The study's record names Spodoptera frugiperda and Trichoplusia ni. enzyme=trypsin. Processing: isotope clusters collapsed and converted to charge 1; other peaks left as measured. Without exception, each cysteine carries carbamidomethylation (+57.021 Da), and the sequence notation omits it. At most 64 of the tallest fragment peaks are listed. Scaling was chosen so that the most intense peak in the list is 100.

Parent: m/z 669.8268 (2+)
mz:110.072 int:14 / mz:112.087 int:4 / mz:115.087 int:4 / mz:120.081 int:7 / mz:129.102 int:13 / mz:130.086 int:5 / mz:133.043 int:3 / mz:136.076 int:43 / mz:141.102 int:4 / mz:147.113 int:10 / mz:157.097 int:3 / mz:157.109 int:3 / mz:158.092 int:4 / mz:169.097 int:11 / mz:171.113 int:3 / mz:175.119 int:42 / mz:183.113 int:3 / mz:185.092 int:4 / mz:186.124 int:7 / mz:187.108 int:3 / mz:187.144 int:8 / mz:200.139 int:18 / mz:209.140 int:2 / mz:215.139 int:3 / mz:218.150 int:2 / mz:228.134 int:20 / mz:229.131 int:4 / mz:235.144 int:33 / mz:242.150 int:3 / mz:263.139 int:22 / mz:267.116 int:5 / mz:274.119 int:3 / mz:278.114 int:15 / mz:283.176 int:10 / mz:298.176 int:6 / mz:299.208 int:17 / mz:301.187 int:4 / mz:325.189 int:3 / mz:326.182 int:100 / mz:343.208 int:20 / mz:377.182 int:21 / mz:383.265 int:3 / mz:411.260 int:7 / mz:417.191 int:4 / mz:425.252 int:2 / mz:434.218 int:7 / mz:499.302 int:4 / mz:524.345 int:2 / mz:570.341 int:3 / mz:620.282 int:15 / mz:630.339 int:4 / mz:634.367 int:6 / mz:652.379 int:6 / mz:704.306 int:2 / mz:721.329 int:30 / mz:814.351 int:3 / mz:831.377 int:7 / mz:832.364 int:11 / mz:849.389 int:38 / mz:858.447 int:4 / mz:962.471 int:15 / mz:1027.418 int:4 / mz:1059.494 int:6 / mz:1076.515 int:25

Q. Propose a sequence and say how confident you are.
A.
#1 VYNIQTGECVR: 0.99

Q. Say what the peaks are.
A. immonium R-NH3 = 112.087, immonium C(cam) = 133.043, immonium Y = 136.076, y1-H2O+ = 157.109, y1-NH3+ = 158.092, y1+ = 175.119, internal NI-CO = 200.139, internal NI = 228.134, a2+ = 235.144, internal IQ = 242.150, b2+ = 263.139, internal YN = 278.114, b3+ = 377.182, y3-NH3+ = 417.191, y3+ = 434.218, y5+ = 620.282, y6-NH3+ = 704.306, y6+ = 721.329, y7-H2O+ = 831.377, y7-NH3+ = 832.364, y7+ = 849.389, y8+ = 962.471, y9-NH3+ = 1059.494, y9+ = 1076.515

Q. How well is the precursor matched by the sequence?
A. Compared with the calculated m/z (669.8272), the error amounts to -0.6 ppm.

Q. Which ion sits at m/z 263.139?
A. m/z 263.139 represents b2+, namely the first 2 residues (VY), charge 1+.

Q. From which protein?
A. SFRICE_002080 (SFRICE_002080, A0A2H1VX72, Spodoptera frugiperda), residues 49 to 59; the same sequence is also encoded elsewhere (other genes: 1).

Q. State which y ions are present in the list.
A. y1, y3, y5, y6, y7, y8 and y9.